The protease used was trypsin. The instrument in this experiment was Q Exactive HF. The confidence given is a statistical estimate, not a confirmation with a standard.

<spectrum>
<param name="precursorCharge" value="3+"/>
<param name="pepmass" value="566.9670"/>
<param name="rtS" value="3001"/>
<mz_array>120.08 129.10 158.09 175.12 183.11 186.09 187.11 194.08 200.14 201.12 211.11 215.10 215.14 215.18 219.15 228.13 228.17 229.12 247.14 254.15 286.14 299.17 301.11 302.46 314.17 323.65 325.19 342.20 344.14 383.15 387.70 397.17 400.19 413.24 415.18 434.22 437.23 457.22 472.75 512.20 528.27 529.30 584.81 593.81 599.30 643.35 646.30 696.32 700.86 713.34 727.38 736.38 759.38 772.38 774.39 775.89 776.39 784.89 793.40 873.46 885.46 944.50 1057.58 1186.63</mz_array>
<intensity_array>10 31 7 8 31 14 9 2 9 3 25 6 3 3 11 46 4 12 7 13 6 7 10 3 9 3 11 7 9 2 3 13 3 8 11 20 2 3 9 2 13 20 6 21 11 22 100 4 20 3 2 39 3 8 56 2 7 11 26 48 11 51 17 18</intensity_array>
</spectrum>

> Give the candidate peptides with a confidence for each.
LNADVELAVKPDC(cam)VR, 0.99

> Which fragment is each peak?
158.09 y1-NH3; 175.12 y1; 186.09 int NA; 187.11 int DV-CO; 200.14 a2; 201.12 int VE-CO; 211.11 b2-NH3; 215.10 int DV; 228.13 b2; 228.17 int VK; 229.12 int VE; 286.14 int ADV; 299.17 b3; 301.11 int NAD; 314.17 int ELA; 323.65 y5^2; 342.20 int VEL; 344.14 int DVE; 387.70 y6^2; 397.17 b4-NH3; 400.19 int NADV; 413.24 int VELA; 415.18 int ADVE; 434.22 y3; 437.23 y7^2; 472.75 y8^2; 529.30 y9^2; 584.81 y10-H2O^2; 593.81 y10^2; 643.35 y11^2; 646.30 y5; 700.86 y12^2; 727.38 y13-H2O^2; 736.38 y13^2; 774.39 y6; 784.89 y14-NH3^2; 793.40 y14^2; 873.46 y7; 944.50 y8; 1057.58 y9; 1186.63 y10

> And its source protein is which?
Apolipophorins (100120378, A0A7M7G5E8), residues 71 to 85.